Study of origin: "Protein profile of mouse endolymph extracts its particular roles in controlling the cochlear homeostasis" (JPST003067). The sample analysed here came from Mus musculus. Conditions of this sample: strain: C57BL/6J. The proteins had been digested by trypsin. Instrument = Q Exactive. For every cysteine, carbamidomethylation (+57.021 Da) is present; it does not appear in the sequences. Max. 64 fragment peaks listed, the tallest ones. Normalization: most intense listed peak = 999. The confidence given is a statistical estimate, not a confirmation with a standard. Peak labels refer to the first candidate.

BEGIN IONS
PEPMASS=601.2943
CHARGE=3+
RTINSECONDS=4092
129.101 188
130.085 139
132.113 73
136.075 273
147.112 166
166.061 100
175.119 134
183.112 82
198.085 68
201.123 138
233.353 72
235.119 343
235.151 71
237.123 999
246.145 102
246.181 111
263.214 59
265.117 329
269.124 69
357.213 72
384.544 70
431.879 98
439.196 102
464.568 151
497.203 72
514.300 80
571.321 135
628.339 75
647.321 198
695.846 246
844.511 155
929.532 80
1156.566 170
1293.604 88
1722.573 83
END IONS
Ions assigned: 129.101: y(1)-18; 130.085: y(1)-17; 136.075: Y immonium; 147.112: y(1); 198.085: GS(-18.01)A internal; 235.119: PH internal; 237.123: a(2); 246.181: y(2); 265.117: b(2); 269.124: S(-18.01)AQ internal; 357.213: y(3)-17; 439.196: DVSH internal; 514.300: y(5); 571.321: y(6); 647.321: y(12)^2; 695.846: y(13)^2; 1156.566: y(11)
Best hit: TYFPHFDVSHGS(-18.01)AQVK
Est. probability: 0.85
Other contenders: something unlisted [0.15]
Theoretical neutral mass: 1800.8584 Da
Error: +1.5 ppm
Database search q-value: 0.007